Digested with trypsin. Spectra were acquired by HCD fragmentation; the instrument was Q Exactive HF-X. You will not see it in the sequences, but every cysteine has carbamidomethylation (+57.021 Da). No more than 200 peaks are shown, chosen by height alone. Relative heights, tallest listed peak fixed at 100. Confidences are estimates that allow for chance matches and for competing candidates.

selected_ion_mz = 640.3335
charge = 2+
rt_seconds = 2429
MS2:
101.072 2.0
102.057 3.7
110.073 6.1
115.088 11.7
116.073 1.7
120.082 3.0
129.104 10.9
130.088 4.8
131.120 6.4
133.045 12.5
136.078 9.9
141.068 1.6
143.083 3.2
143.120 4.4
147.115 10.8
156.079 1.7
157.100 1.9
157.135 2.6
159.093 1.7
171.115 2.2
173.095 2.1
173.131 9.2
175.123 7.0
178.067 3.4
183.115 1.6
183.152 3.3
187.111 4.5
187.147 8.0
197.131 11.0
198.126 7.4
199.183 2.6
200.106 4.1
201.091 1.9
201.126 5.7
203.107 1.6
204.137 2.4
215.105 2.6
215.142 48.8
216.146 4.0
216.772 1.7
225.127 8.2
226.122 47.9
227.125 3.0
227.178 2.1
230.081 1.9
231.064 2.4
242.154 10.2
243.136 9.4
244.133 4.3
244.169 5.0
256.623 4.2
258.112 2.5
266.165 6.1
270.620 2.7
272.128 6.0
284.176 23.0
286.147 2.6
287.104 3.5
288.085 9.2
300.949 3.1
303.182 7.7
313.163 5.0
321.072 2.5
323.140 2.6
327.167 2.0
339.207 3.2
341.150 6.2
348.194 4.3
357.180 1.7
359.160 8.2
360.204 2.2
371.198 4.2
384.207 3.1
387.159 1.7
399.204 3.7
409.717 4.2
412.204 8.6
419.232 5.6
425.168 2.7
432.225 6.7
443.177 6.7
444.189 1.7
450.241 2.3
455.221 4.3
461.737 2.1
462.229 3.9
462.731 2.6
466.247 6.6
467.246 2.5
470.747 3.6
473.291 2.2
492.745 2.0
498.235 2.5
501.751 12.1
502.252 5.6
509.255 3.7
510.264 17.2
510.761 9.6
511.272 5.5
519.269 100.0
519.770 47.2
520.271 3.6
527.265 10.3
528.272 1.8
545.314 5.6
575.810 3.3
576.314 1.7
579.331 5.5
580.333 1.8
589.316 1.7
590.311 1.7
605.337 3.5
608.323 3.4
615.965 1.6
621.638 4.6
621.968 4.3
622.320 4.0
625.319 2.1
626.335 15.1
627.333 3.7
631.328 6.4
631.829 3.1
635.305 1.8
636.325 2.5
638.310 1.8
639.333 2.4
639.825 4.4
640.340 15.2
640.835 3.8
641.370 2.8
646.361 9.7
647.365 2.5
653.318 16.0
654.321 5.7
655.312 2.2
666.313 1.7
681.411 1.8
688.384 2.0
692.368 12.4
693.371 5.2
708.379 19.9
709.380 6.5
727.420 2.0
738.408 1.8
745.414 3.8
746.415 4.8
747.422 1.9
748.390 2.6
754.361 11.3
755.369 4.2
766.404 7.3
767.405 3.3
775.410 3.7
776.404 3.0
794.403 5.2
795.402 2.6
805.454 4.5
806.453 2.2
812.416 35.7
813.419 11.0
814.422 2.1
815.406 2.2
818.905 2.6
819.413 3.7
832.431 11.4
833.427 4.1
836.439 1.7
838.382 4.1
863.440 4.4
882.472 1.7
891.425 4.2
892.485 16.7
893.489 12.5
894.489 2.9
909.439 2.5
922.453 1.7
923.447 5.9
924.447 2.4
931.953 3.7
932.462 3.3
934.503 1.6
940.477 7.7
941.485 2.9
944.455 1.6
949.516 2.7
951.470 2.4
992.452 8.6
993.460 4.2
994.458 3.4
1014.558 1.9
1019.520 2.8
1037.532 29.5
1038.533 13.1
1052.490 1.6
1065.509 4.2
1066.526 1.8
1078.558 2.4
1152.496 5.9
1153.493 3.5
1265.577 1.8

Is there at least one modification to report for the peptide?
Nope.

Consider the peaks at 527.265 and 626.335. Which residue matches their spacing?
That is a gap of 99.070, so it matches valine (V) (residue mass 99.068).

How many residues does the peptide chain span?
Length: 10 residues.

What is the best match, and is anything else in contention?
ELPQWVQDHK - 0.99

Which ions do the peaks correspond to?
519.269 is y8++, 215.142 is a2+, 226.122 is PQ internal, 519.770 is y8++ isotope, 812.416 is y6+, 1037.532 is y8+, 284.176 is y2+, 510.264 is y8-H2O++, 626.335 is y5+, 1038.533 is y8+ isotope, 754.361 is PQWVQD internal, 813.419 is y6+ isotope, 129.104 is y1-H2O+, 147.115 is y1+, 527.265 is y4+, 510.761 is y8-H2O++ isotope, 243.136 is b2+, 412.204 is PQW internal, 225.127 is b2-H2O+, 940.477 is y7+, 198.126 is PQ-CO internal, 631.328 is precursor-H2O++, 266.165 is y2-H2O+, 110.073 is Imm-H, 923.447 is y7-NH3+, 511.272 is PQWV internal, 794.403 is y6-H2O+, 130.088 is y1-NH3+, 755.369 is PQWVQD internal isotope, 216.146 is a2+ isotope, 462.229 is y7-NH3++, 399.204 is y3+, 509.255 is y4-H2O+, 627.333 is y5+ isotope, 102.057 is a1+, 520.271 is y8++ 2nd isotope, 470.747 is y7++, 608.323 is y5-H2O+, 575.810 is y9++, 339.207 is LPQ internal, 631.829 is precursor-H2O++ isotope, 227.125 is PQ internal isotope, 941.485 is y7+ isotope, 1019.520 is y8-H2O+, 462.731 is y7-NH3++ isotope, 795.402 is y6-H2O+ isotope, 636.325 is b5-H2O+, 924.447 is y7-NH3+ isotope, 639.333 is PQWVQ internal, 450.241 is b4-H2O+, 461.737 is y7-H2O++, 814.422 is y6+ 2nd isotope, 101.072 is Imm-Q, 528.272 is y4+ isotope, 576.314 is y9++ isotope, 159.093 is Imm-W
Likely interfering peptide: HGM(ox)TPIICCGETLEQR (3+), giving 175.123 is y1+, 303.182 is y2+, 432.225 is y3+, 443.177 is b4+, 545.314 is y4+, 646.361 is y5+, 653.318 is b6+, 766.404 is b7+, 775.410 is y6+, 832.431 is y7+, 1152.496 is y9+, 1265.577 is y10+